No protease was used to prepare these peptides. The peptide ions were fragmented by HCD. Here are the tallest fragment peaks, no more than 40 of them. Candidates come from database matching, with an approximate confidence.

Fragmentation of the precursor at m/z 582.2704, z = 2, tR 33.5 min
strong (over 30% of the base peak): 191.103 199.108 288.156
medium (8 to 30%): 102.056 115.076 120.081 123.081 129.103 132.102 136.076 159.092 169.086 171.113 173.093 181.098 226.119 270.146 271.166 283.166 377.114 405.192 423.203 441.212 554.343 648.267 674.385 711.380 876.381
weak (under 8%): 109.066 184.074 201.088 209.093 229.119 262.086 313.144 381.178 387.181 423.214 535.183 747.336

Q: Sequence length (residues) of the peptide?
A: 11 amino acid residues.

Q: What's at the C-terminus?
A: Alanine, written A.

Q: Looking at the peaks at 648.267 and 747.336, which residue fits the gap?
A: Difference 99.069, in line with valine (V) (residue mass 99.068).

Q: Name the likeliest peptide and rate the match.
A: GTNM(ox)DIVEPTA (prob. 99%)

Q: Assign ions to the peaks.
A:
y(3): 288.156
y(2): 191.103
y(3)-18: 270.146
imm(E): 102.056
b(8): 876.381
b(6): 648.267
y(2)-18: 173.093
internal NM(ox)D: 377.114
b(7): 747.336
b(5): 535.183

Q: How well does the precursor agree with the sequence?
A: Taking 582.2661 as the calculated m/z, the error equals +7.4 ppm.